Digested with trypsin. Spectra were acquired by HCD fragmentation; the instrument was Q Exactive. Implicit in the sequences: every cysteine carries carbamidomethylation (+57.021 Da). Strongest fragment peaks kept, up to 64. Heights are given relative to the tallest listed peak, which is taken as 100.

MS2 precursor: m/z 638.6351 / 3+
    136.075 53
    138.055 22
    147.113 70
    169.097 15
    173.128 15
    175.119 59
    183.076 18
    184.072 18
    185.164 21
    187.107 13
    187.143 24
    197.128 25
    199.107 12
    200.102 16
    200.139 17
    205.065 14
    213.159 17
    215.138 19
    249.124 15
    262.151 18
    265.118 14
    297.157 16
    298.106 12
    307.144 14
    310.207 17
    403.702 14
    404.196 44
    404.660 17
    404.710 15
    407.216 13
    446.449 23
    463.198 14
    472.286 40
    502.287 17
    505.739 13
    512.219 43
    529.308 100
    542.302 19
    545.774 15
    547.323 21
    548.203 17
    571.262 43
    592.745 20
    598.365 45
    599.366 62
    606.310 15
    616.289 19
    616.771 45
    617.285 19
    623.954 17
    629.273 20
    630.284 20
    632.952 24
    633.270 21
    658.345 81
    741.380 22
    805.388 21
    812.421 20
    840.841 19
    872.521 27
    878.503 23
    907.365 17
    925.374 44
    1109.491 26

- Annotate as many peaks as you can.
  y5: 529.308
y6: 658.345
y1: 175.119
b8: 925.374
b4: 512.219
y4: 472.286
b10: 1109.491
prec-NH3+++: 632.952
y7: 805.388
y8-CH4SO: 812.421
y2: 262.151
b8-H2O: 907.365
b8++: 463.198

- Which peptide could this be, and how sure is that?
  CTLHPNDSLAM[Oxidation]EGPLSR
Reliability: very strong, 99%
Other contenders: none in contention

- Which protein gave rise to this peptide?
  Lethal(2) giant larvae protein homolog 1 (Llgl1, Q80Y17), residues 635 to 651.

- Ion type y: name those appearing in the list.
  y1, y2, y4, y5, y6 and y7.

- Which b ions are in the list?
  b4, b8 and b10.